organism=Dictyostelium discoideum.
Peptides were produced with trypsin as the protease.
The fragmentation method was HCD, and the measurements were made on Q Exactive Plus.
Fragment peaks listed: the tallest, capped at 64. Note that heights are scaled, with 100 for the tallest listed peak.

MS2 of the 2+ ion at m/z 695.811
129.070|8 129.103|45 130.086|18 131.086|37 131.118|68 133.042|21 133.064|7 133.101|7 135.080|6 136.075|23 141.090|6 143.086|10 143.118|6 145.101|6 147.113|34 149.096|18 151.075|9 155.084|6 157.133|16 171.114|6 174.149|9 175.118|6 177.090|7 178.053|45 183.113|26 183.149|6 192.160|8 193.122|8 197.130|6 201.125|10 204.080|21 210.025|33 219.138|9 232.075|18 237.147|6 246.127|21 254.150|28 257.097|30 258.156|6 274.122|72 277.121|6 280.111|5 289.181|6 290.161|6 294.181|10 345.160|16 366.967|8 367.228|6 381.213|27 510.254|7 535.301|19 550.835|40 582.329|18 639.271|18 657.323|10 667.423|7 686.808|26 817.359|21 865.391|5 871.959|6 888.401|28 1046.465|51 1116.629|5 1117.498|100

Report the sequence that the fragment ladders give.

The neutral mass is 1389.607 Da for the 2+ precursor at m/z 695.811.

y ladder, starting at 19.018 for water plus a proton, read from the C-terminus:
y1 147.113: +128.095 = K
y2 294.181: +147.068 = F
y3 381.213: +87.032 = S
y4 510.254: +129.041 = E
y5 657.323: +147.069 = F
y6 817.359: +160.036 = C(+57.02)
y7 888.401: +71.042 = A
y9 1046.465: +158.064 = a mass that would fit A + S, or G + T
y10 1117.498: +71.033 = A
From the last y ion up to MH+: 273.12 = a mass that would fit C(+57.02) + L/I, or S + W

b ladder, read from the N-terminal end, beginning with a proton (1.007):
b2 274.122: +273.115 = a mass that would fit C(+57.02) + L/I, or S + W
b3 345.160: +71.038 = A

Putting the steps together: (273.115 Da)A(158.064 Da)AC[+57.0215]FESFK. This is not a full sequence.

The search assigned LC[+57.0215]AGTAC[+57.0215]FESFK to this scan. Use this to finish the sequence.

Gap 273.115 -> LC[+57.0215] (273.115)
Gap 158.064 -> GT (158.069)
The peptide's calculated mass is 1389.606 Da.

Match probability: 99%
Ions assigned: 129.103 -> y1-H2O, 130.086 -> y1-NH3, 133.042 -> immonium C(cam), 147.113 -> y1, 246.127 -> a2, 274.122 -> b2, 294.181 -> y2, 345.160 -> b3, 381.213 -> y3, 510.254 -> y4, 639.271 -> y11++, 657.323 -> y5, 686.808 -> precursor-H2O++, 817.359 -> y6, 888.401 -> y7, 1046.465 -> y9, 1117.498 -> y10